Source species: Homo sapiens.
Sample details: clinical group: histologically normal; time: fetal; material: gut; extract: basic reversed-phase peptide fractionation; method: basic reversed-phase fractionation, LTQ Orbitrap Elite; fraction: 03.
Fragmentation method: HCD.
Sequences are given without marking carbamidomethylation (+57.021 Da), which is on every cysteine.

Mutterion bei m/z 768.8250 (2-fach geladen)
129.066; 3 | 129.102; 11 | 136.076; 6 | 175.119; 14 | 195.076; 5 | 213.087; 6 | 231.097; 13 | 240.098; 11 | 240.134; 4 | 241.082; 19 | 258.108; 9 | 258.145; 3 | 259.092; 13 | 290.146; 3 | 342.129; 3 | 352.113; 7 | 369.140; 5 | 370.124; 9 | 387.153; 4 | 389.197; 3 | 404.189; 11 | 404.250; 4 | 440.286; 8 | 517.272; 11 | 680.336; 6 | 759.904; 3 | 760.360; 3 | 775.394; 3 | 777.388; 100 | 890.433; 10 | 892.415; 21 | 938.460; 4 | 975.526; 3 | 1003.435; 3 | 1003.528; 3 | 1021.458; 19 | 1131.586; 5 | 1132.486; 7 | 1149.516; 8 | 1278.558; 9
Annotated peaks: 175.119 = y1 +R, 290.146 = y2 +D, 404.189 = y3 +N, 517.272 = y4 +L, 680.336 = y5 +Y, 777.388 = y6 +P, 389.197 = y6++, 892.415 = y7 +D, 1021.458 = y8 +E, 1149.516 = y9 +Q, 1278.558 = y10 +E, 259.092 = b2 +EE, 760.360 = y6-NH3, 1132.486 = y9-NH3, 241.082 = b2-H2O, 370.124 = b3-H2O, 231.097 = a2, 213.087 = DP internal, 240.098 = EQ-H2O internal, 258.108 = EQ internal, 342.129 = EDP internal, 369.140 = EEQ-H2O internal, 387.153 = EEQ internal, 136.076 = Imm-Y
Suggested sequence: EEEQEDPYLNDR
Estimated confidence: 0.99
Mods: none
Calculated monoisotopic mass: 1535.6376 Da
Mass error: -1.4 ppm
Intensity explained: 80%
Protein match: Fibulin-1 (FBLN1, P23142)
Location: 168-179
Taxon: Homo sapiens
Order not fixed by the main ion series: none